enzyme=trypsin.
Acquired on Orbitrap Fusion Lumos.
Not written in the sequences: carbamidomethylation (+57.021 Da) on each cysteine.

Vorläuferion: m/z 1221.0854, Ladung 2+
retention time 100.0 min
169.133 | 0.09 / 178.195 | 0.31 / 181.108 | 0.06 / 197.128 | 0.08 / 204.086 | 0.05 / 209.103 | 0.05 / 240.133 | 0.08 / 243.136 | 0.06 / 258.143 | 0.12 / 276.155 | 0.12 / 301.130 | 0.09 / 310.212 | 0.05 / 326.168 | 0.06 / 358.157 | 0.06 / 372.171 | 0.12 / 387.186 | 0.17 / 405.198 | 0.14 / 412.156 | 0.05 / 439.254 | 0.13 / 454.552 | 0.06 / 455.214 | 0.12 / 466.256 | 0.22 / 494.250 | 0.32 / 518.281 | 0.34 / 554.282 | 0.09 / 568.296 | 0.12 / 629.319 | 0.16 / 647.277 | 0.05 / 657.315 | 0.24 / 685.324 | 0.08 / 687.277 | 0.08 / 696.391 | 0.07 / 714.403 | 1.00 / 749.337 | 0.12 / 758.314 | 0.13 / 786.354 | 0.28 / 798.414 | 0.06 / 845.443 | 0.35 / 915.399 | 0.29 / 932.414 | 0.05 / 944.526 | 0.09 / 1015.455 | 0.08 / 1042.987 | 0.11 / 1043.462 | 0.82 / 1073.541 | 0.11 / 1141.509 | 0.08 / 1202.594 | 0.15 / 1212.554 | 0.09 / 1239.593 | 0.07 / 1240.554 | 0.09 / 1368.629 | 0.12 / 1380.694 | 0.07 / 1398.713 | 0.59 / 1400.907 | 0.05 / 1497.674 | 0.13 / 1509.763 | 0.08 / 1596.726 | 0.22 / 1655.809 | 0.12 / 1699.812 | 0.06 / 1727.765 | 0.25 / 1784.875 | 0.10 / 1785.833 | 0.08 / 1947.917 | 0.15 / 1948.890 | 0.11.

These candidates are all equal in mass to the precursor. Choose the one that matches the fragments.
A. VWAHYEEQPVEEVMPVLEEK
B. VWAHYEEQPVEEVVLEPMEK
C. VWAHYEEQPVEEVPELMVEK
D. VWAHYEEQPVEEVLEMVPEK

VWAHYEEQPVEEVMPVLEEK, listed as A. Matched b and y ions stand at 24 for A, 20 for B, 20 for C and 20 for D.

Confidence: very strong, 99%
Interpreted peaks:
169.133: internal-PV-CO
181.108: internal-AH-CO
197.128: internal-PV
209.103: internal-AH
243.136: internal-LE
258.143: y2-H2O
276.155: y2
301.130: internal-HY
310.212: internal-PVL
326.168: internal-PVE
387.186: y3-H2O
405.198: y3
439.254: internal-PVLE
455.214: internal-PVEE
466.256: a4
494.250: b4
518.281: y4
554.282: internal-PVEEV
568.296: internal-PVLEE
629.319: a5
657.315: b5
685.324: internal-PVEEVM
696.391: y6-H2O
714.403: y6
749.337: b12²⁺
786.354: b6
845.443: y7
915.399: b7
944.526: y8
1015.455: a8
1042.987: y17²⁺
1043.462: b8
1073.541: y9
1202.594: y10
1212.554: prec-NH3²⁺
1239.593: b10
1368.629: b11
1380.694: y12-H2O
1398.713: y12
1497.674: b12
1509.763: y13-NH3
1596.726: b13
1655.809: y14
1727.765: b14
1784.875: y15
1947.917: y16